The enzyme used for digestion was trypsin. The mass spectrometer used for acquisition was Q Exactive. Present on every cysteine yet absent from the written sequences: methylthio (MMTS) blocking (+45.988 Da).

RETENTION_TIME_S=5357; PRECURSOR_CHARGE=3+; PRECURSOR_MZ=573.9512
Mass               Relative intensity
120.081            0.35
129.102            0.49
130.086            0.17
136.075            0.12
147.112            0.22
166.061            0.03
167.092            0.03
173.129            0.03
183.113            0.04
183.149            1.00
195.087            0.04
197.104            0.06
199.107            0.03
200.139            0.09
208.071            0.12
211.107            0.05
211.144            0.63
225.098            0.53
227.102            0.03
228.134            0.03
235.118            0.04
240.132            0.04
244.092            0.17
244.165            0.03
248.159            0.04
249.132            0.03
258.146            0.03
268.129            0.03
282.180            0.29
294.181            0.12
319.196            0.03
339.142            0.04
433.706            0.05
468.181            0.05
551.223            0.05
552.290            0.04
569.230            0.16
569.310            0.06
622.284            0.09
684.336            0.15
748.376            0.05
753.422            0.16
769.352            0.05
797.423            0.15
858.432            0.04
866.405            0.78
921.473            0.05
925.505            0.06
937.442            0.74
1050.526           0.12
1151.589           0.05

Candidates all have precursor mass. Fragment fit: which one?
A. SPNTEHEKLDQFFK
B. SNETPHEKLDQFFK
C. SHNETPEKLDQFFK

SHNETPEKLDQFFK, labeled C. b and y ion matches: 6 for A, 6 for B and 12 for C.

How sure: confident
Peak identities: 147.11 y1, 294.18 y2, 569.31 y4, 684.34 y5, 797.42 y6, 925.51 y7, 1151.59 y9, 748.38 y12++, 225.10 b2, 339.14 b3, 468.18 b4, 569.23 b5, 129.10 y1-H2O, 130.09 y1-NH3, 552.29 y4-NH3, 551.22 b5-H2O, 197.10 a2, 120.08 Imm-F